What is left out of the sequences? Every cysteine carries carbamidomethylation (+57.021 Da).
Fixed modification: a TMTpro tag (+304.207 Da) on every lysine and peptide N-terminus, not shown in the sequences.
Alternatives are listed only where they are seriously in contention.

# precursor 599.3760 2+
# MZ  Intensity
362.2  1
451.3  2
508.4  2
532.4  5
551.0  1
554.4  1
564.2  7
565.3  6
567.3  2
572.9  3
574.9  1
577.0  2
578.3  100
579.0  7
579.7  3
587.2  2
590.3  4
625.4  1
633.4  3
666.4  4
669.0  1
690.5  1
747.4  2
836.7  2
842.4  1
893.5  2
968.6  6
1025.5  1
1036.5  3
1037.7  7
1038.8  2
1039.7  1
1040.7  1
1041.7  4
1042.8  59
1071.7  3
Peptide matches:
  GAVSAGK (0.90)
Formula: C40[13C]14H94N10[15N]4O15
Theoretical neutral mass: 1196.7374 Da
Precursor mass error: +0.0 ppm
Backbone bonds with an ion: 3 of 6
Measured neutral mass: 1196.737 Da
Fragment matches:
mz,ion
508.4,y2
532.4,b3
666.4,y4
836.7,y6

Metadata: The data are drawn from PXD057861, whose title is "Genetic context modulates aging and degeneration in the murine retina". Sample species: Mus musculus. Proteomics part of a multi-omics study of retinal aging across nine genetically diverse mouse strains (C57BL/6J, 129S1/SvImJ, NZO/HlLtJ, WSB/EiJ, CAST/EiJ, PWK/PhJ, NOD/ShiLtJ, A/J, BALB/cJ) at 4, 12 and 18+ months in both sexes. Retinal samples were randomized into TMTpro 16-plex multiplexes with a pooled carrier channel, so each run mixes strains and ages. The sample: material: retina; mixed conditions: nine mouse strains at 4, 12 and 18 months, both sexes, plus pooled carrier channel. Protease: trypsin. The spectra come from Orbitrap Eclipse, and fragmentation was by CID. The fragment scans are low resolution (about ±0.5 m/z).